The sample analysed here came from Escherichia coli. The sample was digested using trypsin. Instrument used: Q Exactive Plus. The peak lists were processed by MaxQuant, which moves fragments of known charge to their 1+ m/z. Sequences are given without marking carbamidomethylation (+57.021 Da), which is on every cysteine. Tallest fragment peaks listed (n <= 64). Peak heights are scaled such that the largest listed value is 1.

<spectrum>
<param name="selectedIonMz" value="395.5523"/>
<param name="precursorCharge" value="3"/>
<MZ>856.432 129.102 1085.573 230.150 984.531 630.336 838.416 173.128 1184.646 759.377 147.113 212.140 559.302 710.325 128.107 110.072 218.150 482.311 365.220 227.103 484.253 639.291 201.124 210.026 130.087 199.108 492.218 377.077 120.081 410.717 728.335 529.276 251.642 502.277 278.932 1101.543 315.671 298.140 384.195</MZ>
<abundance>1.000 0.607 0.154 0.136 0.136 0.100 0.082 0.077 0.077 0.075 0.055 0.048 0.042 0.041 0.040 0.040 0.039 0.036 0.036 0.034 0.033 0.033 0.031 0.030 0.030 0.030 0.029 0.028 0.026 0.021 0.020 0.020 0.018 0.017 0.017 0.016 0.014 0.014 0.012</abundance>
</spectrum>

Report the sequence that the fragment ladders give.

With m/z 395.5523 and charge 3+, the precursor has a neutral mass of 1183.635 Da.

y ions, from the C-terminus, starting at water plus a proton (19.018):
y1 147.113: +128.095 = K
y2 218.150: +71.037 = A
y3 365.220: +147.070 = F
y4 502.277: +137.057 = H
y5 559.302: +57.025 = G
y6 630.336: +71.034 = A
y7 759.377: +129.041 = E
y8 856.432: +97.055 = P
y9 984.531: +128.099 = K
y10 1085.573: +101.042 = T
Gap from the last y ion to MH+: 99.07 = V

Sequence matched: VTKPEAGHFAK (theoretical mass 1183.635 Da).

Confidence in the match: almost certain
Identified fragments: 856.432 y_8, 129.102 y_1-H2O, 1085.573 y_10, 230.150 internal TK, 984.531 y_9, 630.336 y_6, 838.416 y_8-H2O, 173.128 a_2, 1184.646 precursor, 759.377 y_7, 147.113 y_1, 212.140 internal TK-H2O, 559.302 y_5, 110.072 Imm-H, 218.150 y_2, 365.220 y_3, 227.103 internal PE, 484.253 b_9++, 639.291 internal PEAGHF, 201.124 b_2, 130.087 y_1-NH3, 199.108 internal PE-CO, 492.218 internal PEAGH, 120.081 Imm-F, 410.717 b_8++, 251.642 y_4++, 502.277 y_4, 315.671 y_6++, 298.140 internal PEA